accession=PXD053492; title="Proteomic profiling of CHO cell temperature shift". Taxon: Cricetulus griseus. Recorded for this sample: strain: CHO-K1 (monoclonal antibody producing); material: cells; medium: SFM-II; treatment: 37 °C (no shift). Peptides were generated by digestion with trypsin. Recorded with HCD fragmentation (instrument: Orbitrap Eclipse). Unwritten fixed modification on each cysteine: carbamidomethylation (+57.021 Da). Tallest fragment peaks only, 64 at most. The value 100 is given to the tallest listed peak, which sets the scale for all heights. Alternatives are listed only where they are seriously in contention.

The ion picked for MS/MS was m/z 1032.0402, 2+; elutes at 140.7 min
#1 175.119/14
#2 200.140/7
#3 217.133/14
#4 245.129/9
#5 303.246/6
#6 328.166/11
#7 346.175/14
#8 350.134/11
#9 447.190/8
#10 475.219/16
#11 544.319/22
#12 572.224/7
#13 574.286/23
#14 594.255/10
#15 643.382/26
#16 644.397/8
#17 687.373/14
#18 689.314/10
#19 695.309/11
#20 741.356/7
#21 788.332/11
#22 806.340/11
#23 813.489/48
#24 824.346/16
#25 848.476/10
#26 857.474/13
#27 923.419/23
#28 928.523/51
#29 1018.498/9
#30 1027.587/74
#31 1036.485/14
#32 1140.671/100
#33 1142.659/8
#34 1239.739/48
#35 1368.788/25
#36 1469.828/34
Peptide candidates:
  SFDPFTEVIVDGIVANALR, probability 99%
Modified residues: none | Explained intensity: 91% | Cleavages seen: 12 of 18 | Precursor neutral mass: 2062.066 Da
Marked peaks:
ion	m/z
y1	175.119
internal PF-CO	217.133
internal PF	245.129
internal PFT-H2O	328.166
internal PFT	346.175
b3	350.134
b4	447.190
internal PFTE	475.219
y5	544.319
internal PFTEV	574.286
b5	594.255
y6	643.382
internal PFTEVI	687.373
b6	695.309
b7-H2O	806.340
y8	813.489
b7	824.346
y16-H2O++	848.476
y16++	857.474
b8	923.419
y9	928.523
b9-H2O	1018.498
y10	1027.587
b9	1036.485
y11	1140.671
y12	1239.739
y13	1368.788
y14	1469.828